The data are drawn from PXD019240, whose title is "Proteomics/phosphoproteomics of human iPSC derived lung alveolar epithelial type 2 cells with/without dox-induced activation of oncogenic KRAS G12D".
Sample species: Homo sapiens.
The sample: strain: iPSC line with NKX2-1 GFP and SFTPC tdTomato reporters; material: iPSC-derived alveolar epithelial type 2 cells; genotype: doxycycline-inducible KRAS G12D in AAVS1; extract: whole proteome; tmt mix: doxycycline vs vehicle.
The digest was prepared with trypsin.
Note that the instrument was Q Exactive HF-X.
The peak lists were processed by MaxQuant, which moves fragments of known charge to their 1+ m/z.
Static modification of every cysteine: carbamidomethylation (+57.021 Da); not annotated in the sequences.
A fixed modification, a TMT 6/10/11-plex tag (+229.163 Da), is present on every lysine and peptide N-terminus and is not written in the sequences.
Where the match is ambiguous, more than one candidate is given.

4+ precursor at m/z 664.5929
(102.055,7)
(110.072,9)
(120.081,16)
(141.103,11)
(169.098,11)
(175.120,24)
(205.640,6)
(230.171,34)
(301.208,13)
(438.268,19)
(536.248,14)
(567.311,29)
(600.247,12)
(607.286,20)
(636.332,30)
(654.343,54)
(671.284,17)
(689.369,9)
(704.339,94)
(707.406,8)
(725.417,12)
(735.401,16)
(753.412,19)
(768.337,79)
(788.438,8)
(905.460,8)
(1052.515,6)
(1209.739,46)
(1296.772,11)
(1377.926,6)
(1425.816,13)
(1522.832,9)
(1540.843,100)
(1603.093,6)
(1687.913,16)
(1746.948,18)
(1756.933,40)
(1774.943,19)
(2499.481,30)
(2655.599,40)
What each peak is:
* 1540.84 = b10
* 704.34 = y6-64
* 768.34 = y6
* 654.34 = b4
* 1209.74 = b7
* 1756.93 = b12-18
* 230.17 = cleaved tag
* 636.33 = b4-18
* 567.31 = b3
* 175.12 = y1
* 607.29 = y5-64
* 438.27 = b2
* 753.41 = b5
* 1774.94 = b12
* 1746.95 = a12
* 671.28 = y5
* 735.40 = b5-18
* 120.08 = F immonium
* 1687.91 = b11
* 536.25 = y4-64
* 301.21 = b1
* 1425.82 = b9
* 725.42 = a5
* 600.25 = y4
* 141.10 = int. PA-28
* 1296.77 = b8
* 169.10 = int. PA
* 689.37 = int. KSED
* 1522.83 = b10-18
* 110.07 = H immonium
* 102.06 = E immonium
Proposed peptide: AHESVVKSEDFSLPAYM(ox)DR (high, 99%)
Modified residues: oxidation on M17
Molecular formula: C111[13C]8H185N27[15N]2O37S
Theoretical neutral mass: 2654.3416 Da
Explained intensity: 87%
Cleavages seen: 15 of 18
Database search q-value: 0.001
Precursor neutral mass: 2654.342 Da
Order taken from the database: V6-K7, Y16-D18